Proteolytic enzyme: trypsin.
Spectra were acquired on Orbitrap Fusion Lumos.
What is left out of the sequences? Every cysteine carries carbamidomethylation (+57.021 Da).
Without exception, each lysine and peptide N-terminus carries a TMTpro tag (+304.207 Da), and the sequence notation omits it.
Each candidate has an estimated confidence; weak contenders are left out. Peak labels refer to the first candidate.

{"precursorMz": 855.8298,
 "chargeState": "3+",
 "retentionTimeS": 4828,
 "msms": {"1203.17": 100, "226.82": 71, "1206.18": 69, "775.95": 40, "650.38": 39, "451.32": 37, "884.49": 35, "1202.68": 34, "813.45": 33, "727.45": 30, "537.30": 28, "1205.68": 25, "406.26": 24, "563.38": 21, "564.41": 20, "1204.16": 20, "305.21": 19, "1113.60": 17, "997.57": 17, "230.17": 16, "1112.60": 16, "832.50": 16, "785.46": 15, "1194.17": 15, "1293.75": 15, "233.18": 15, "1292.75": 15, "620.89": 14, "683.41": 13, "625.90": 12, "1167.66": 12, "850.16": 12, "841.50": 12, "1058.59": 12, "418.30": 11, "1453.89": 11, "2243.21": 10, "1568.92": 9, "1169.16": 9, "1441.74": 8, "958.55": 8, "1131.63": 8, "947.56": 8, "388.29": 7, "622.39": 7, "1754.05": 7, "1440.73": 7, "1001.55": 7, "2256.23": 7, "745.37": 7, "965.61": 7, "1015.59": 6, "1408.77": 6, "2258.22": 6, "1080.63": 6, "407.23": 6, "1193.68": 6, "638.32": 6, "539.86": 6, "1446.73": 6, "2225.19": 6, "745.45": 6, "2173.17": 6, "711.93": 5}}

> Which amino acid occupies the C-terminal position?
K, lysine.

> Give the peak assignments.
intact tag = 305.21, b1 = 406.26, y1 = 451.32, b2 = 537.30, y4 2+ = 563.38, y2 = 564.41, y5 2+ = 620.89, a3 = 622.39, b3 = 650.38, y8 2+ = 727.45, y9-H2O 2+ = 775.95, a4 = 785.46, b4 = 813.45, y10-H2O 2+ = 832.50, y10 2+ = 841.50, precursor-NH3 3+ = 850.16, b5 = 884.49, y12 2+ = 958.55, b6 = 997.57, b13 2+ = 1001.55, b7 = 1112.60, b7 M+1 = 1113.60, b11 = 1440.73, b11 M+1 = 1441.74, y8 = 1453.89, y9 = 1568.92

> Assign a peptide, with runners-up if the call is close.
TMLYAIN[+0.9840]GGVDEKLK
Est. probability: 0.99

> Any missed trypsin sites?
1, after K13.

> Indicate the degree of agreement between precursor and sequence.
Theory gives m/z 855.8308; the error is then -1.2 ppm.

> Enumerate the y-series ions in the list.
y1, y2, y4, y5, y8, y9, y10 and y12.

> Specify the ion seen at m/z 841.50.
Ion: y10 2+. m/z: 841.50. Corresponds to the last 10 residues (INGGVDEKLK), charge 2+.